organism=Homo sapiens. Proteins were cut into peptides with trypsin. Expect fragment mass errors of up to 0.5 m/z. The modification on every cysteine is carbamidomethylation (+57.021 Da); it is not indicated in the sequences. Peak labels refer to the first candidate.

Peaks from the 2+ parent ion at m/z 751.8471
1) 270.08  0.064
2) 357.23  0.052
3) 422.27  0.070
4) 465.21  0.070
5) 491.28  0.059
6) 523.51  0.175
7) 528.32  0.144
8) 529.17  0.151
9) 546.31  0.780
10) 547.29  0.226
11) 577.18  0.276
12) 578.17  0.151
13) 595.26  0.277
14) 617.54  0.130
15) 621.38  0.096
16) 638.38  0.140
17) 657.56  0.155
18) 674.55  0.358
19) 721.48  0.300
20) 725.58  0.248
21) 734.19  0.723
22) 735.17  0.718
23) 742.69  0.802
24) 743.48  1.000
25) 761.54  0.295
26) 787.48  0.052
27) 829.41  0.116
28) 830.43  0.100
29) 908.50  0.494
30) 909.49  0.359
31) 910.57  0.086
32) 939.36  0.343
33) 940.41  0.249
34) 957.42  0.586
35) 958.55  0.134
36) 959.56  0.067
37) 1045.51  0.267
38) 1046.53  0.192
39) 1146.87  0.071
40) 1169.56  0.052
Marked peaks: y4 (595.26), y6 (829.41), y7 (957.42), b5 (546.31), b6 (674.55), b7 (761.54), b8 (908.50), y5-NH3 (725.58), b5-H2O (528.32), b5-NH3 (529.17), b5 isotope (547.29), b8 isotope (909.49), y7 isotope (958.55)
Match: NDTNTQSFYREK
Conf.: 90%
Close rivals: n/a
Modifications: none
Calculated monoisotopic mass: 1501.6797 Da
Mass error: -0.1 ppm
Intensity explained: 39%
Bond coverage: 4 of 11
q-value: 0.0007
Taxon: Homo sapiens
Order taken from the database: N1-T5, Y9-K12